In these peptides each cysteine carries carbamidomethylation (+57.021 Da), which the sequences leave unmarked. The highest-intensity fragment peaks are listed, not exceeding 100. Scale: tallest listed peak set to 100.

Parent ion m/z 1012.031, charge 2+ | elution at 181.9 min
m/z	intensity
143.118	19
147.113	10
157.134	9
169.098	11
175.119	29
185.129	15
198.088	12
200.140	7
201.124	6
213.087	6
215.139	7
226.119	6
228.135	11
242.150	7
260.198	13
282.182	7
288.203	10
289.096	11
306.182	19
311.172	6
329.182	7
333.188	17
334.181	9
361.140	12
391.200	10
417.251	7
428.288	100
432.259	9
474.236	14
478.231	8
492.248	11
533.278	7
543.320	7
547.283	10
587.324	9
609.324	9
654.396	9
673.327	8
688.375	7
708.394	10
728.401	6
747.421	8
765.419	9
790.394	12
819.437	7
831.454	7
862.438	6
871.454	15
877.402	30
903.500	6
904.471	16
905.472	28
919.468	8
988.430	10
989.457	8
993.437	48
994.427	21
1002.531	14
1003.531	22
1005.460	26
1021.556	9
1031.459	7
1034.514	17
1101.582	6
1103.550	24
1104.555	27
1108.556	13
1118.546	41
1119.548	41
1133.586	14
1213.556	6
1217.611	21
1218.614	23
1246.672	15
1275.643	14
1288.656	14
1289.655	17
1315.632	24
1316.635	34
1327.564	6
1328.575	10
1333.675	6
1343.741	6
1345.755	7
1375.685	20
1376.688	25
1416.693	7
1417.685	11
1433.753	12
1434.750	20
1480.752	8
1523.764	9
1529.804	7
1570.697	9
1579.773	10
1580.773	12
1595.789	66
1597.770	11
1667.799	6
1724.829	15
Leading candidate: RGEIVVFNSPYAFDPALK
Confidence: 0.90
Mods: none
Elemental formula: C95H143N23O26
Calculated monoisotopic mass: 2022.0575 Da
Cleavages seen: 9 of 17
Measured neutral mass: 2022.047 Da
Annotated peaks: 147.11 y1 +K; 260.20 y2 +L; 428.29 y4 +PA; 543.32 y5 +D; 1108.56 y10; 905.47 y16++; 654.40 b6; 1002.53 b9 +FNS; 1333.68 b12 +PYA; 1480.75 b13 +F; 1595.79 b14 +D; 1003.53 precursor-NH3++; 282.18 int PAL

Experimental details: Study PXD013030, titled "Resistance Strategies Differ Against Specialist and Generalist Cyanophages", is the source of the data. Peptides were generated by digestion with trypsin. Acquired on Q Exactive with HCD.